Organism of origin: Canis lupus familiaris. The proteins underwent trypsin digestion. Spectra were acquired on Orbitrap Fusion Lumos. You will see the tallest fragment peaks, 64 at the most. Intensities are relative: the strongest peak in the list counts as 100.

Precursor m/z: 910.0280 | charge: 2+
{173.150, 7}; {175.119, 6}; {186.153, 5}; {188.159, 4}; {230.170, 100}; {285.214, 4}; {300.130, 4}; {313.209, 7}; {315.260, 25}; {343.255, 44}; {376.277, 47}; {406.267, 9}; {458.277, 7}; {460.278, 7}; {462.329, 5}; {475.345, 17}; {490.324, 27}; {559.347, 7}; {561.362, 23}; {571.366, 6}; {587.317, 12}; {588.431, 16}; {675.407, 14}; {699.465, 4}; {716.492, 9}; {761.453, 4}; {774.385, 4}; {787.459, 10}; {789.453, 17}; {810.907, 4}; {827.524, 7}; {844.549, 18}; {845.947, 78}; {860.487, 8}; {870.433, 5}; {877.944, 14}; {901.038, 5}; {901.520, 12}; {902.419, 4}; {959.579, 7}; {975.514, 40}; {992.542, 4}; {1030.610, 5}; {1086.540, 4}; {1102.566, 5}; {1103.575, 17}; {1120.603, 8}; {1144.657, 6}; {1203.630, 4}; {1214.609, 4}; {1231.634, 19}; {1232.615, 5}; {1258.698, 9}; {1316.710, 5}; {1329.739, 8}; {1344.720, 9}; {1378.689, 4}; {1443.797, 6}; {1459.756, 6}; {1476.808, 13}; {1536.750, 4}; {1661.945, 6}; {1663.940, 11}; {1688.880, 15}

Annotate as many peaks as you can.
tag ion	230.170
int(ANN)	300.130
a1	315.260
b1	343.255
y1	376.277
a2	462.329
y2	475.345
b2	490.324
b3	561.362
y3	588.431
b4	675.407
y4-NH3	699.465
y4	716.492
a5	761.453
b5	789.453
y5-NH3	827.524
y5	844.549
b6	860.487
parent-NH3(2+)	901.520
y6	959.579
b7	975.514
y7	1030.610
b8-NH3	1086.540
b8	1103.575
y8	1144.657
b9-NH3	1214.609
b9	1231.634
y9	1258.698
y10	1329.739
b10	1344.720
b11	1443.797
y11	1476.808

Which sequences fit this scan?
[+229.1629]-IFANNADQQLVK[+229.1629] (0.99)